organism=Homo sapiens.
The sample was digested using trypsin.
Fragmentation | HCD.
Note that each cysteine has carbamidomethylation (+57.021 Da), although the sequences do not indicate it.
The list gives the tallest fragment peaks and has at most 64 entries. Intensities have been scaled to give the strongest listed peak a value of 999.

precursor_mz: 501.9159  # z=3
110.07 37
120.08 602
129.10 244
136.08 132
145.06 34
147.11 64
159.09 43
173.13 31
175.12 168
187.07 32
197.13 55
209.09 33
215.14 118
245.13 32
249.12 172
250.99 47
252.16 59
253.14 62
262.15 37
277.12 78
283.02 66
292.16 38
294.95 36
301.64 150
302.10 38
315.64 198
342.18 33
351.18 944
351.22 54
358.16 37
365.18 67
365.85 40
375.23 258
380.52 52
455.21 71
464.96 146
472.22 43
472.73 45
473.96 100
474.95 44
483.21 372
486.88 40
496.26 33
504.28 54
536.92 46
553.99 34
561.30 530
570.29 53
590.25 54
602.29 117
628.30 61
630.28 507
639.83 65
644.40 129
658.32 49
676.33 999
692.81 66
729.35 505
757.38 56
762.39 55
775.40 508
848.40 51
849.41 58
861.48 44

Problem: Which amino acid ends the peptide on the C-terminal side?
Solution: It is arginine (R).

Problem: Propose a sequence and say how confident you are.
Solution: (-17.03)-QPHHFVVDGELSR
Confidence: firm
Other possibilities: n/a

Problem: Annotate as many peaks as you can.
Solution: 175.12 (y1) | 262.15 (y2) | 375.23 (y3) | 504.28 (y4) | 561.30 (y5) | 676.33 (y6) | 775.40 (y7) | 209.09 (b2) | 483.21 (b4) | 630.28 (b5) | 315.64 (b5^2) | 729.35 (b6) | 365.18 (b6^2) | 472.22 (b8^2) | 245.13 (y2-NH3) | 658.32 (y6-H2O) | 757.38 (y7-H2O) | 455.21 (a4) | 602.29 (a5) | 187.07 (internal-GE) | 302.10 (internal-DGE) | 110.07 (imm(H)) | 120.08 (imm(F)) | 472.73 (b8^2 isotope)

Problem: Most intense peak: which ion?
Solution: You are looking at y6 at m/z 676.33, which corresponds to the last 6 residues (DGELSR), charge 1+.